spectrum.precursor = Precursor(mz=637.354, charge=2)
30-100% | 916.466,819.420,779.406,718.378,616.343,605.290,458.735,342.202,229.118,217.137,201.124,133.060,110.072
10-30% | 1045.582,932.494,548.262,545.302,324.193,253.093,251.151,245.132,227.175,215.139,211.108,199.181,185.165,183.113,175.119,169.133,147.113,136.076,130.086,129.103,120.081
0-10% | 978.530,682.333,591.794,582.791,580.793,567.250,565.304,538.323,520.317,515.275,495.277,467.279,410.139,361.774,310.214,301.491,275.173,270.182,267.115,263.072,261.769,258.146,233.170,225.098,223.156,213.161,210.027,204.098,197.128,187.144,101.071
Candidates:
1. EVLITLGGSEQK - firm
PTMs: none
Formula: C55H96N14O20
Monoisotopic mass: 1272.6925 Da
Share of listed intensity explained: 49%
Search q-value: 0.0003
Source protein: Pseudaminic acid cytidylyltransferase and UDP-2,4-diacetamido-2,4,6-trideoxy-beta-L-altropyranose hydrolase (HP_0326, O25093)
Organism: Helicobacter pylori
Observed mass: 1272.693 Da
Peak identities: imm(Q) 101.071; y1-H2O+ 129.103; y1-NH3+ 130.086; y1+ 147.113; internal-VL-CO 185.165; internal-IT-CO 187.144; internal-IT-H2O 197.128; internal-LI-CO 199.181; a2+ 201.124; b2-H2O+ 211.108; internal-VL 213.161; internal-IT 215.139; internal-LI 227.175; b2+ 229.118; y2-NH3+ 258.146; y2+ 275.173; b3-H2O+ 324.193; b3+ 342.202; b5-H2O+ 538.323; y5+ 548.262; y6+ 605.290; y7+ 718.378; y8+ 819.420; y9+ 932.494; y10+ 1045.582
Apparently also in the isolation window: LMLHYAGELAR (2+), giving y1+ 175.119; b2+ 245.132; b4+ 495.277; y5+ 545.302; y6+ 616.343; y7+ 779.406; y8+ 916.466

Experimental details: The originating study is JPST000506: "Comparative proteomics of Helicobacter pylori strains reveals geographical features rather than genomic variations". Proteins were proteolysed with trypsin.